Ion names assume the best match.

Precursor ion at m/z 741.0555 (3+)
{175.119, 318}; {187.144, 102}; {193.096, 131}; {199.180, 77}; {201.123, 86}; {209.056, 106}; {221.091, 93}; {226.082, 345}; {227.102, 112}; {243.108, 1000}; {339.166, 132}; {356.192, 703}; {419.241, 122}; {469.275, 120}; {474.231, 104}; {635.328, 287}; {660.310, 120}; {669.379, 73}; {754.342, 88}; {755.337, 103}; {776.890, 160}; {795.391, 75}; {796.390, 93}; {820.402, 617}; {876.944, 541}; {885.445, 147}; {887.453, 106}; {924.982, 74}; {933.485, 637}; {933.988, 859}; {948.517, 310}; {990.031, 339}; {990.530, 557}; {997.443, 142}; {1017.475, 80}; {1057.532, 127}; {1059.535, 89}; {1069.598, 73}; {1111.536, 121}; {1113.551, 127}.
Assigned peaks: {"b2": 243.108, "y16++ isotope": 933.988, "b3": 356.192, "y16++": 933.485, "y14++": 820.402, "y17++ isotope": 990.530, "y15++": 876.944, "b2-NH3": 226.082, "y17++": 990.031, "y1": 175.119, "y10++": 635.328, "b14++": 776.890, "b3-NH3": 339.166, "y9": 1113.551, "b4": 469.275, "PE internal": 227.102, "y7": 887.453, "IS internal": 201.123, "y5": 669.379}
Best candidate: NQILISAPDRPESMPFHIR
Probability: 99%
Elemental formula: C98H157N29O28S | Theoretical neutral mass: 2220.1474 Da | Explained intensity: 75% | Organism: Ruegeria pomeroyi | Neutral mass: 2220.145 Da

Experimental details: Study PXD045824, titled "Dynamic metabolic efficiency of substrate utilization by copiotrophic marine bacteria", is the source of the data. The study covers Alteromonas macleodii and Ruegeria pomeroyi DSS-3. Sample details: strain: DSS-3; material: cells; medium: acetate. Digestion: trypsin. The instrument used was Orbitrap Fusion.